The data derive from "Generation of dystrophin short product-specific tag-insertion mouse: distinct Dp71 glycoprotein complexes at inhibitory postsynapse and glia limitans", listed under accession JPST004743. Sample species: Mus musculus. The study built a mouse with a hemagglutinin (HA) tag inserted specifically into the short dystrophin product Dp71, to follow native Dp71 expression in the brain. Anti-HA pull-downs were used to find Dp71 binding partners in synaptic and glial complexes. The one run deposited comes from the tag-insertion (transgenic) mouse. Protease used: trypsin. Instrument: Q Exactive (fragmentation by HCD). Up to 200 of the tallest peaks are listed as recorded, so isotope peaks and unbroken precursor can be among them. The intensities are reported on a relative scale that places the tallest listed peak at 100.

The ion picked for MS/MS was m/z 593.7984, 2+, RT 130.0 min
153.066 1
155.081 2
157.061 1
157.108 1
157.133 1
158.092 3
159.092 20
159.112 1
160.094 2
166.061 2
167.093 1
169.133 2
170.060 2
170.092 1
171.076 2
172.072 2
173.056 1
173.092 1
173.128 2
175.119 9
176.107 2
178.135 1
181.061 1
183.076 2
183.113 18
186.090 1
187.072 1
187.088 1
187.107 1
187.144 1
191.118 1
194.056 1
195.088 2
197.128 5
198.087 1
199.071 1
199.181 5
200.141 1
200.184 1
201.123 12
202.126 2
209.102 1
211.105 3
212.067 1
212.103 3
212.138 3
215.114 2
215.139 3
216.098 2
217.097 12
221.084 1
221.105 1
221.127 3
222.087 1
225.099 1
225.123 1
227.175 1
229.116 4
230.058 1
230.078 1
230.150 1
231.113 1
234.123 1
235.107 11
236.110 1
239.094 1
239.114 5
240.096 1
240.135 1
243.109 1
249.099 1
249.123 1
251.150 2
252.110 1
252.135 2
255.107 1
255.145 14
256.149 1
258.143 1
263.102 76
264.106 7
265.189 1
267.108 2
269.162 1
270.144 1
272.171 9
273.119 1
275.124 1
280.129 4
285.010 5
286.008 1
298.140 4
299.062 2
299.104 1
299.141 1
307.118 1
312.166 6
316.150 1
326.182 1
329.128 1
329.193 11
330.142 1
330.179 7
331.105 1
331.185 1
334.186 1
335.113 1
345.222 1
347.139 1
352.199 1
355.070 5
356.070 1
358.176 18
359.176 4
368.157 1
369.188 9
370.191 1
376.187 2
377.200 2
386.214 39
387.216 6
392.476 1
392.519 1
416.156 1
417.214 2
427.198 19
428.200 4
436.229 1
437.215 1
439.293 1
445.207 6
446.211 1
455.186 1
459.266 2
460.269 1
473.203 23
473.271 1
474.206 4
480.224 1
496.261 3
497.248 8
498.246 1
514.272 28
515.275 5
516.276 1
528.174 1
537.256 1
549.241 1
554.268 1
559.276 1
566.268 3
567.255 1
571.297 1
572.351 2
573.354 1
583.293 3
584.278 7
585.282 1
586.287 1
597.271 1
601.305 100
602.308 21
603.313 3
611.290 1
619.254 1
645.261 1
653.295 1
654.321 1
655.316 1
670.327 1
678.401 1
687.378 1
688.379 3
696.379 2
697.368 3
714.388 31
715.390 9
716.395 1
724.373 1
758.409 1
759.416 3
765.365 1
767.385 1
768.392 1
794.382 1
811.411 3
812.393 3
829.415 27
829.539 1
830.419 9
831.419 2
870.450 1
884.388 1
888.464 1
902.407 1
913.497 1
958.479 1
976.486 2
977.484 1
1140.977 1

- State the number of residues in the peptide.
  Its length is 11 residues.

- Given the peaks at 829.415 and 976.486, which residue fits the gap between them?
  The distance between the peaks is 147.071, which fits the residue mass of phenylalanine (F), 147.068.

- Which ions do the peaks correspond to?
  175.119 y1
272.171 y2
329.193 y3
386.214 y4
514.272 y5
601.305 y6
714.388 y7
829.415 y8
976.486 y9
211.105 b2
358.176 b3
473.203 b4
157.108 y1-H2O
158.092 y1-NH3
255.145 y2-NH3
312.166 y3-NH3
369.188 y4-NH3
497.248 y5-NH3
249.123 y5-NH3++
583.293 y6-H2O
584.278 y6-NH3
696.379 y7-H2O
697.368 y7-NH3
811.411 y8-H2O
812.393 y8-NH3
958.479 y9-H2O
183.113 a2
330.179 a3
445.207 a4
155.081 int. GP
173.128 int. LS-CO
198.087 int. SQ-H2O
201.123 int. LS
212.103 int. GGP
216.098 int. SQ
229.116 int. DL
235.107 int. FD-CO
243.109 int. QGG
255.107 int. SQG-H2O
263.102 int. FD
273.119 int. SQG
298.140 int. DLS-H2O
316.150 int. DLS
330.142 int. SQGG
376.187 int. FDL
202.126 int. LS isotope
236.110 int. FD-CO isotope
256.149 y2-NH3 isotope
264.106 int. FD isotope
299.141 int. DLS-H2O isotope
331.185 a3 isotope
359.176 b3 isotope
370.191 y4-NH3 isotope
387.216 y4 isotope
446.211 a4 isotope
474.206 b4 isotope
515.275 y5 isotope
516.276 y5 2nd isotope
585.282 y6-NH3 isotope
602.308 y6 isotope
603.313 y6 2nd isotope
715.390 y7 isotope
716.395 y7 2nd isotope
830.419 y8 isotope
831.419 y8 2nd isotope
977.484 y9 isotope

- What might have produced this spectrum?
  [-17.0265]-QVFDLSQGGPR
Probability correct: 99%
Alternative assignments: none close

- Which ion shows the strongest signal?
  m/z 601.305 is y6: the last 6 residues (SQGGPR), charge 1+.

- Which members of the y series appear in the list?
  y1, y2, y3, y4, y5, y6, y7, y8 and y9.

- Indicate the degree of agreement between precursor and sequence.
  We calculate m/z 593.7962, so the error is +3.7 ppm.

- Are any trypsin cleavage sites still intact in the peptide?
  None were missed.